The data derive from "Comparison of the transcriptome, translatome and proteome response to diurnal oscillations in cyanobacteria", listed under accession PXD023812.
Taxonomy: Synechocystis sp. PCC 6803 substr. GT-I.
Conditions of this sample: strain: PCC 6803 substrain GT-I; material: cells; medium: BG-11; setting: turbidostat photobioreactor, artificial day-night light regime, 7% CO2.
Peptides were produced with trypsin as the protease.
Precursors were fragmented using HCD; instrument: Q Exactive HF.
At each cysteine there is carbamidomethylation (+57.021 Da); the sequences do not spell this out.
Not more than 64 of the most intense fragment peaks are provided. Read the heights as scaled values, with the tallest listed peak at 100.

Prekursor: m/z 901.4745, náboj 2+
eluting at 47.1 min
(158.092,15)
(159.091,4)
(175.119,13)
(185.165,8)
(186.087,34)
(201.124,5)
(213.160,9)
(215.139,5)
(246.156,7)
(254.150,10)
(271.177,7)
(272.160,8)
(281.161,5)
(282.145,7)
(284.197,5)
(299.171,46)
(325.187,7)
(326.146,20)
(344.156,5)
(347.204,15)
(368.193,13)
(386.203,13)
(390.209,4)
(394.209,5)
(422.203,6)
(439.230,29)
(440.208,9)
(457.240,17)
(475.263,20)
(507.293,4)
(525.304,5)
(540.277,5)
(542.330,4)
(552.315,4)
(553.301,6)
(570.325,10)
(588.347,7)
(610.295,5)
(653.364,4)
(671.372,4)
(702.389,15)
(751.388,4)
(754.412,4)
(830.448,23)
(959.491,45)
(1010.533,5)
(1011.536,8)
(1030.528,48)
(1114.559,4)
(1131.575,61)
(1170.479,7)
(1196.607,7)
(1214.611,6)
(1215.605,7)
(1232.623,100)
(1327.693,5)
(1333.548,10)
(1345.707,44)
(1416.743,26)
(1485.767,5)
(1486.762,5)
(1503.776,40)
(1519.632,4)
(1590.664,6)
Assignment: NALSALTTAEQNIQTAR
How sure: very high, 99%
Mods: none; Formula: C74H128N24O28; Intensity explained: 83%; Backbone bonds with an ion: 15 of 16; Protein: Slr0818 protein (slr0818, P74054); Position in protein: 225-241; Species: Synechocystis sp.; Stretches of unproven order: N1-A2
Ions assigned:
1232.623	y11
1131.575	y10
1030.528	y9
299.171	b3
959.491	y8
1345.707	y12
1503.776	y14
186.087	b2
439.230	b5-H2O
1416.743	y13
830.448	y7
475.263	y4
457.240	b5
158.092	a2
347.204	y3
702.389	y6
368.193	b4-H2O
175.119	y1
386.203	b4
570.325	b6
254.150	ALS-H2O internal
272.160	ALS internal
271.177	a3
246.156	y2
282.145	b3-NH3
1215.605	y11-NH3
588.347	y5
1214.611	b12
553.301	b6-NH3
1327.693	b13
215.139	LT internal
1486.762	y14-NH3
201.124	LS internal
281.161	b3-H2O
1485.767	y14-H2O
653.364	b7-H2O
671.372	b7
542.330	a6
1114.559	y10-NH3
552.315	b6-H2O
754.412	b8-H2O